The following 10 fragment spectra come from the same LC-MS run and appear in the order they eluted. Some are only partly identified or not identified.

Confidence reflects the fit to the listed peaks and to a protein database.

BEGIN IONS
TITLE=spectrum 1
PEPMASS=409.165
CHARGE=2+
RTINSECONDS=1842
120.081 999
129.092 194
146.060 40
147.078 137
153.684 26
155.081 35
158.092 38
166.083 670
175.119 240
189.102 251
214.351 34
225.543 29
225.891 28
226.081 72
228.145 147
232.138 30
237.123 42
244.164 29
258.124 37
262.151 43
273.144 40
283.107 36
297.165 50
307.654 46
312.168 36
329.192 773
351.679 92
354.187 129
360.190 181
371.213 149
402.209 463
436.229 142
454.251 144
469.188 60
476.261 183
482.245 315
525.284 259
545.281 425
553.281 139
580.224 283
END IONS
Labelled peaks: 175.119 y1; 232.138 y2; 329.192 y3; 476.261 y4; 158.092 y1-NH3; 312.168 y3-NH3; 545.281 y5-H3PO4; 273.144 y5-H3PO4++; 147.078 a2; 155.081 int. PG; 120.081 immonium F
Ranked matches: {"SSS[Phospho]FPGR": "95%"}
Protein's organism: Homo sapiens

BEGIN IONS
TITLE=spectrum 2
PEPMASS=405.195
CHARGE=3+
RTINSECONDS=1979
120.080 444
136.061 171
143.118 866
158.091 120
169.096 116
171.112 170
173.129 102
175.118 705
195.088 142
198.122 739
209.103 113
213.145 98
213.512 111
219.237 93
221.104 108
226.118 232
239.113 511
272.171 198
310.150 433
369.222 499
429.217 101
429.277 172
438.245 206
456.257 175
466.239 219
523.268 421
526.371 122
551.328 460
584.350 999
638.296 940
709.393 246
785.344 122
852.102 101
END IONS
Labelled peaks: 175.118 y1; 272.171 y2; 369.222 y3; 239.113 b2; 310.150 b3; 158.091 y1-NH3; 438.245 y4-H3PO4; 551.328 y5-H3PO4; 709.393 y7-H3PO4; 221.104 b2-H2O
Ranked matches: {"THAPSALS[Phospho]PPR": "80%", "THAPS[Phospho]ALSPPR": "20%"}
These differ only in where the modification sits.
Protein's organism: Homo sapiens

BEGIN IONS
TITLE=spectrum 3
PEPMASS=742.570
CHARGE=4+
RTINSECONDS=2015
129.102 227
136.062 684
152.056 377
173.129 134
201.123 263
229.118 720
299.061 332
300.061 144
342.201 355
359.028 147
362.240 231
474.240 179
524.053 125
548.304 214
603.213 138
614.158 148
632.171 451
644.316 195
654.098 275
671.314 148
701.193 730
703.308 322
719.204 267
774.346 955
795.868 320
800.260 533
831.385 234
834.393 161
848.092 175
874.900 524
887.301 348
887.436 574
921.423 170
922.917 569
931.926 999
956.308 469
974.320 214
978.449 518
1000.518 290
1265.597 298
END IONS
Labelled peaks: 362.240 y3; 548.304 y5; 834.393 y8; 921.423 y9; 978.449 y10; 1265.597 y13; 795.868 y16++; 831.385 y17++; 874.900 y18++; 931.926 y19++; 632.171 b5; 719.204 b6; 129.102 y1-H2O; 922.917 y19-H2O++; 614.158 b5-H2O; 701.193 b6-H2O; 800.260 b7-H2O; 887.301 b8-H2O; 974.320 b9-H2O; 173.129 int. SI-CO; 201.123 int. SI
Ranked matches: {"[Gln->pyro-Glu]-QHS[Phospho]SESVSSINSATSHSSIGSGNDADSKK": "70%", "[Gln->pyro-Glu]-QHSS[Phospho]ESVSSINSATSHSSIGSGNDADSKK": "20%"}
These differ only in where the modification sits.
Protein's organism: Homo sapiens

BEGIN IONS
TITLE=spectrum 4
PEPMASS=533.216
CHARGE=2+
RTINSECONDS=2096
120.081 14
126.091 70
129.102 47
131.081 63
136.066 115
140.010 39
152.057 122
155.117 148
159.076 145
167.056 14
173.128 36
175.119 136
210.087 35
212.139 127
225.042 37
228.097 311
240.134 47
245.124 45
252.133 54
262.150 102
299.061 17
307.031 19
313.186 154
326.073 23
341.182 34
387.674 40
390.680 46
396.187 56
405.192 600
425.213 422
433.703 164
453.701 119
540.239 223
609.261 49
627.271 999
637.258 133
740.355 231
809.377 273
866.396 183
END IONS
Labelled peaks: 175.119 y1; 262.150 y2; 425.213 y3; 540.239 y4; 627.271 y5; 740.355 y6; 159.076 b2; 326.073 b3; 245.124 y2-NH3; 609.261 y5-H2O; 809.377 y7-H3PO4; 405.192 y7-H3PO4++; 866.396 y8-H3PO4; 433.703 y8-H3PO4++; 228.097 b3-H3PO4; 341.182 b4-H3PO4; 131.081 a2
Ranked matches: {"TGS[Phospho]LSDYSR": "99%"}
Protein's organism: Homo sapiens

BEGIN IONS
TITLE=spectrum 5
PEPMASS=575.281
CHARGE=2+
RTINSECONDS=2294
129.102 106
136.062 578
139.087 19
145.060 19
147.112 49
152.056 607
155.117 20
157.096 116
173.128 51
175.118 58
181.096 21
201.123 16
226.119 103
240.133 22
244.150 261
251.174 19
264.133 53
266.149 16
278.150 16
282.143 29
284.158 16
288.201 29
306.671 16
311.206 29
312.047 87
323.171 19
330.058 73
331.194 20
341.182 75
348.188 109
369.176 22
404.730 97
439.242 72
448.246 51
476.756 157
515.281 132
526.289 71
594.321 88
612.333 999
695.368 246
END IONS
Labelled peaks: 147.112 y1; 331.194 y3; 515.281 y5; 612.333 y6; 306.671 y6++; 157.096 b2; 594.321 y6-H2O; 695.368 y7-H3PO4; 348.188 y7-H3PO4++; 404.730 y8-H3PO4++; 448.246 y9-H3PO4++; 476.756 y10-H3PO4++; 139.087 b2-H2O; 226.119 b3-H2O; 129.102 a2; 526.289 precursor-H3PO4++; 145.060 int. GS; 173.128 int. SL-CO; 201.123 int. SL; 264.133 int. PPS-H2O; 282.143 int. PPS; 369.176 int. PPSS
Ranked matches: {"VGSLT[Phospho]PPSSPK": "98%"}
Protein's organism: Homo sapiens

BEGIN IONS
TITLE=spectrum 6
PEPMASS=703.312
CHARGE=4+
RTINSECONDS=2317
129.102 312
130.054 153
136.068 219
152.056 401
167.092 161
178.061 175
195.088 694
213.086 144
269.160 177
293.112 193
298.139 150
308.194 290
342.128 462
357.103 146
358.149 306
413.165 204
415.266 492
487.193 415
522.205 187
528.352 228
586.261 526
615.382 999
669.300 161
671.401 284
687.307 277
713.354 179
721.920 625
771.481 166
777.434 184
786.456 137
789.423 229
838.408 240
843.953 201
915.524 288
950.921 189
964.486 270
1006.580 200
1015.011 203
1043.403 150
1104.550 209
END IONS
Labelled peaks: 713.354 y6; 195.088 b2; 358.149 b3; 487.193 b4; 586.261 b5; 687.307 b6; 129.102 y1-H2O; 415.266 y4-H3PO4; 528.352 y5-H3PO4; 615.382 y6-H3PO4; 308.194 y6-H3PO4++; 771.481 y8-H3PO4; 915.524 y10-H3PO4; 671.401 y14-H3PO4++; 721.920 y15-H3PO4++; 843.953 y17-H3PO4++; 669.300 b6-H2O; 1043.403 b10-H3PO4; 522.205 b10-H3PO4++; 950.921 b19-H3PO4++; 167.092 a2; 293.112 int. YE
Ranked matches: {"GHYEVTGS[Phospho]DDETGKLQGSGVSLAS[Phospho]KK": "95%"}
Protein's organism: Homo sapiens

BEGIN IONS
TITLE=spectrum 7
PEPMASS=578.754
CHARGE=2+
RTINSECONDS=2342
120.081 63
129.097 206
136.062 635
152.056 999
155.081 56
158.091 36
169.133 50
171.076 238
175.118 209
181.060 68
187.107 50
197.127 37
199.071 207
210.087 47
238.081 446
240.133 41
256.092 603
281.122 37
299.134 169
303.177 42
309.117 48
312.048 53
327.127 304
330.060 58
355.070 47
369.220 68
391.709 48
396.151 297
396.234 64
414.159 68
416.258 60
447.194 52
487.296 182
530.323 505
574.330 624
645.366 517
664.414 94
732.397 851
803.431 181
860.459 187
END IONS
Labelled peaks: 175.118 y1; 303.177 y2; 416.258 y3; 487.296 y4; 574.330 y5; 645.366 y6; 732.397 y7; 803.431 y8; 860.459 y9; 158.091 y1-NH3; 199.071 b2-H3PO4; 256.092 b3-H3PO4; 327.127 b4-H3PO4; 414.159 b5-H3PO4
Ranked matches: {"[Acetyl]-SS[Phospho]GASASALQR": "60%", "[Acetyl]-S[Phospho]SGASASALQR": "40%"}
These differ only in where the modification sits.
Protein's organism: Homo sapiens

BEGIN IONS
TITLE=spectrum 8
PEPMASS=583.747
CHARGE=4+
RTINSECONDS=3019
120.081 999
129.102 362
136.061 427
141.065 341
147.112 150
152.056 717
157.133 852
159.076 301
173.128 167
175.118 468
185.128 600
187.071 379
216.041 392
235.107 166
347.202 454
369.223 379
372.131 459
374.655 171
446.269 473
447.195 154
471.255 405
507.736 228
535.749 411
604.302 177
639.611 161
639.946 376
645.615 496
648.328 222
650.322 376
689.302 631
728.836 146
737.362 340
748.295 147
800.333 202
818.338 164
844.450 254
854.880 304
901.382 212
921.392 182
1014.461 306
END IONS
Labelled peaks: 175.118 y1; 347.202 y3; 446.269 y4; 689.302 y5; 818.338 y6; 185.128 b2; 800.333 y6-H2O; 901.382 y7-H3PO4; 1014.461 y8-H3PO4; 507.736 y8-H3PO4++; 728.836 y12-H3PO4++; 854.880 y14-H3PO4++; 157.133 a2; 141.065 int. TG-H2O; 159.076 int. TG; 187.071 int. AD; 120.081 immonium F; 216.041 immonium Y(ph)
Ranked matches: {"IADPEHDHTGFLT[Phospho]EY[Phospho]VATR": "95%"}
Protein's organism: Homo sapiens

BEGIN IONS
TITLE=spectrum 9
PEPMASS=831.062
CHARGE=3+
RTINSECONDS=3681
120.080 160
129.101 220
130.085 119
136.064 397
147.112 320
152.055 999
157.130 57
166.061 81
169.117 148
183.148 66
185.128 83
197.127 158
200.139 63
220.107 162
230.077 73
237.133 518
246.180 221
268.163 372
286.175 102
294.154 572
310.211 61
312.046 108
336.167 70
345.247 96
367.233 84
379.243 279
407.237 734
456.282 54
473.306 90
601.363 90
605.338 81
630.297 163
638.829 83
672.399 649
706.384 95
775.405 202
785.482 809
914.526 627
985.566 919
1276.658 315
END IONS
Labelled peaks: 147.112 y1; 246.180 y2; 345.247 y3; 473.306 y4; 601.363 y5; 672.399 y6; 785.482 y7; 914.526 y8; 985.566 y9; 237.133 b2; 294.154 b3; 407.237 b4; 605.338 b6; 706.384 b7; 129.101 y1-H2O; 130.085 y1-NH3; 456.282 y4-NH3; 775.405 b8-H3PO4; 379.243 a4; 185.128 int. LA; 268.163 int. GLP
Ranked matches: {"VHGLPTTS[Phospho]PSGMNM[Oxidation]AELAQQVVK": "50%", "VHGLPTTS[Phospho]PSGM[Oxidation]NMAELAQQVVK": "45%"}
These differ only in where the modification sits.
Protein's organism: Homo sapiens

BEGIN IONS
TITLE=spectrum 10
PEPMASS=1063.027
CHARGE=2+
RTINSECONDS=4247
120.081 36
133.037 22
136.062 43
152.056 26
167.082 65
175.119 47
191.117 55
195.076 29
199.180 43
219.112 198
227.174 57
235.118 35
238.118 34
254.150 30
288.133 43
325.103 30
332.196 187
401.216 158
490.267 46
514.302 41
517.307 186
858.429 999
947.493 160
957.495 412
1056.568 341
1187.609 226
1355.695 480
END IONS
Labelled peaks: 175.119 y1; 517.307 y4; 858.429 y7; 957.495 y8; 1056.568 y9; 1187.609 y10; 1355.695 y12; 219.112 b2; 332.196 b3; 490.267 b5; 191.117 a2; 120.081 immonium F
Ranked matches: {"AFLASLS[Phospho]PAMVVPEDQLTR": "98%"}
Protein's organism: Homo sapiens

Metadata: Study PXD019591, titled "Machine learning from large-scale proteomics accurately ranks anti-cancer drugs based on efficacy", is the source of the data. The sample comes from Homo sapiens. The sample: material: cancer cell line. Proteins were proteolysed with trypsin. MS used: Q Exactive Plus.